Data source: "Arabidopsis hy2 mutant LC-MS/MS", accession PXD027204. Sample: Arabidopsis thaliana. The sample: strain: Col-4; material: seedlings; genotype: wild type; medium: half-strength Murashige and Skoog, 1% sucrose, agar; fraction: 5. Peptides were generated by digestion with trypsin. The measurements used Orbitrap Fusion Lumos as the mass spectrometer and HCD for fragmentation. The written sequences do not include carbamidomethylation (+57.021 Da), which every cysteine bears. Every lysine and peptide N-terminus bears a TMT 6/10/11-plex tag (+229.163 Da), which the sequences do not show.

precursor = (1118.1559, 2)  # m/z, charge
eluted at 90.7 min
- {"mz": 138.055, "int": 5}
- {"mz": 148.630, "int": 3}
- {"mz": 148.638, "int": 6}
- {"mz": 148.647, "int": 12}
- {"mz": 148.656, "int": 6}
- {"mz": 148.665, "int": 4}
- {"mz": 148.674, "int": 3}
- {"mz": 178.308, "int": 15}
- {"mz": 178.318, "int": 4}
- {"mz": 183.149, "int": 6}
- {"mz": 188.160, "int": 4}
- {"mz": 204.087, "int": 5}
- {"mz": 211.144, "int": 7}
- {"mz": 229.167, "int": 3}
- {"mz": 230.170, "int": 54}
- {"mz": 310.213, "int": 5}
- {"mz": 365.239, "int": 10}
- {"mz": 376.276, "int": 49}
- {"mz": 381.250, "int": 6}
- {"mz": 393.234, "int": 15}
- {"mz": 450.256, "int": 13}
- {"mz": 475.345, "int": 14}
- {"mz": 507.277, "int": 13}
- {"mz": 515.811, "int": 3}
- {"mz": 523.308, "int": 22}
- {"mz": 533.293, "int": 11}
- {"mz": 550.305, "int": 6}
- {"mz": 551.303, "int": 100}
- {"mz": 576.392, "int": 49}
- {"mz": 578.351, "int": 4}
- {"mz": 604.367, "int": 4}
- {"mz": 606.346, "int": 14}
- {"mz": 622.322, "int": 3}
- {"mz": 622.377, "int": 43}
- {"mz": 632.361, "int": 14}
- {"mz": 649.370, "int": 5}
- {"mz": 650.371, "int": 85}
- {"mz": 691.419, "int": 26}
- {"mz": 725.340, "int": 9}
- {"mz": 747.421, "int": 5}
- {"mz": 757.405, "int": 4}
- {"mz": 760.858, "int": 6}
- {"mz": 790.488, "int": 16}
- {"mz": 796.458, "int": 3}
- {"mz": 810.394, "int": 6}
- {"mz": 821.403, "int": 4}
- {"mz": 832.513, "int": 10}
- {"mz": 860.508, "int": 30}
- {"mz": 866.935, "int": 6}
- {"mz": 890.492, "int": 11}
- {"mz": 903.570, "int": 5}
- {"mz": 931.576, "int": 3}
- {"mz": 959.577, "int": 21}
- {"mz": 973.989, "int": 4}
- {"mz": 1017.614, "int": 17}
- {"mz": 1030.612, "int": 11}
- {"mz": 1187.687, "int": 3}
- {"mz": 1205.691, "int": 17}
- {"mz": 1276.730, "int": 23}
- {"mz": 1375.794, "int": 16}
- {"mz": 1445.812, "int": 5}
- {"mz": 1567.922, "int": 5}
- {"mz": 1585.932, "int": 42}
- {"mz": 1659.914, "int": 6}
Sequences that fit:
1) YGTVPIVASTGGLVDTVK (99%)
Formula: C96[13C]8H173N21[15N]2O30
Precursor mass error: +2.0 ppm
Intensity explained: 81%
Backbone bonds with an ion: 15 of 17
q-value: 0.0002
Stretches of unproven order: S9-T10
Assigned peaks: internal PI-CO = 183.149 | internal PI = 211.144 | whole tag = 230.170 | internal VPI = 310.213 | a1+ = 365.239 | y1+ = 376.276 | internal PIVA = 381.250 | b1+ = 393.234 | b2+ = 450.256 | y2+ = 475.345 | a3+ = 523.308 | b3-H2O+ = 533.293 | b3+ = 551.303 | y3+ = 576.392 | a4+ = 622.377 | b4-H2O+ = 632.361 | b4+ = 650.371 | y4+ = 691.419 | b5+ = 747.421 | y5+ = 790.488 | a6+ = 832.513 | b6+ = 860.508 | y6+ = 903.570 | a7+ = 931.576 | b7+ = 959.577 | y8+ = 1017.614 | b8+ = 1030.612 | y10-H2O+ = 1187.687 | y10+ = 1205.691 | y11+ = 1276.730 | y12+ = 1375.794 | b13+ = 1445.812 | y14-H2O+ = 1567.922 | y14+ = 1585.932 | b15+ = 1659.914